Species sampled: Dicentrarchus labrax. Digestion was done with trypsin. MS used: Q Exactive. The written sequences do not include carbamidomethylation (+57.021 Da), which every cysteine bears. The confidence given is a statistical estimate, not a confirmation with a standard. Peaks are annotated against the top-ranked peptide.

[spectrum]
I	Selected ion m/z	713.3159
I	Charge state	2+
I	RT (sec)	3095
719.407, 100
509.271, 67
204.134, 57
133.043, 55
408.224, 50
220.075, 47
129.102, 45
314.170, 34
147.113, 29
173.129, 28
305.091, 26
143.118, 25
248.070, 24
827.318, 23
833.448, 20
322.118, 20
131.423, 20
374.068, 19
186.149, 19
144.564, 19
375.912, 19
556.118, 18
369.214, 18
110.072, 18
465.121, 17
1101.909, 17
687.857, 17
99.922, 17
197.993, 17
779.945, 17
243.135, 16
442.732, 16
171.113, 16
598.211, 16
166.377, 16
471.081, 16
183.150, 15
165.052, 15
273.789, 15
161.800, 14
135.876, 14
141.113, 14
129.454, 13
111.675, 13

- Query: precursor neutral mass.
  That works out to 1424.617 Da: (m/z − 1.00728) × 2.

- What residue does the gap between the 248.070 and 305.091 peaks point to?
  The gap amounts to 57.021; the matching residue is glycine (G) at residue mass 57.021.

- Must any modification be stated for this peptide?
  None to report.

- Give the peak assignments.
  719.407 is y7, 509.271 is y5, 204.134 is y2, 133.043 is a1, 408.224 is y4, 220.075 is a2, 129.102 is y1-18, 147.113 is y1, 305.091 is b3, 248.070 is b2, 833.448 is y8, 369.214 is PITG internal, 465.121 is b4

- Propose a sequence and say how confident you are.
  CSGCQNPITGFGK - 99%

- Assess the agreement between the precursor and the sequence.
  -0.3 ppm, based on a calculated m/z of 713.3161.

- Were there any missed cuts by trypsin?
  Count: 0.

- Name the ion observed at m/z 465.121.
  m/z 465.121 is labelled b4, which refers to the first 4 residues (CSGC), charge 1+.